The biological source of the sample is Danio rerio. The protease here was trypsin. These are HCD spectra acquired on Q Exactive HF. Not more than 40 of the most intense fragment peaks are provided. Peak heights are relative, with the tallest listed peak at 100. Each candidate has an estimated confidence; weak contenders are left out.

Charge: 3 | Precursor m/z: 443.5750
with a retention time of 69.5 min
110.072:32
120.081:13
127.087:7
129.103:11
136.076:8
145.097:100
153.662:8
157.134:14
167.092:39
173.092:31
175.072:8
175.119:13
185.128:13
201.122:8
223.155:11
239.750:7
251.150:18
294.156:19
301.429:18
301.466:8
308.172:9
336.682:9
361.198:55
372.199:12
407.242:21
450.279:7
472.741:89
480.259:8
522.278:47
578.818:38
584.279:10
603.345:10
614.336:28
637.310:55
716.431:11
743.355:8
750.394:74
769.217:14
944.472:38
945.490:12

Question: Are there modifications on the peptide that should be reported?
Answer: Yes, modified as follows: carbamidomethylation on H5.

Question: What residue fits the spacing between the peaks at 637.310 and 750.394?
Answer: The step is 113.084; leucine or isoleucine (L/I) has residue mass 113.084 and matches it.

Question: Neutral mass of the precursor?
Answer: 1327.703 Da, from (m/z − 1.00728) × 3.

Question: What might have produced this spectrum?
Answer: TAIVH[Carbamidomethyl]LFEWR
Confidence in the match: probable, 90%

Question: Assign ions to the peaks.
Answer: 145.097: a2; 472.741: y6²⁺; 750.394: y5; 637.310: y4; 361.198: y2; 522.278: y7²⁺; 944.472: y6; 578.818: y8²⁺; 110.072: immonium H; 173.092: b2; 614.336: y9²⁺; 407.242: int(IVH[Carbamidomethyl]); 294.156: int(VH[Carbamidomethyl]); 157.134: int(AI-CO); 175.119: y1; 120.081: immonium F; 185.128: int(AI); 584.279: int(H[Carbamidomethyl]LFE); 308.172: int(H[Carbamidomethyl]L)

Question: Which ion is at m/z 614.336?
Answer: It is y9²⁺ at m/z 614.336: the last 9 residues (AIVHLFEWR), charge 2+.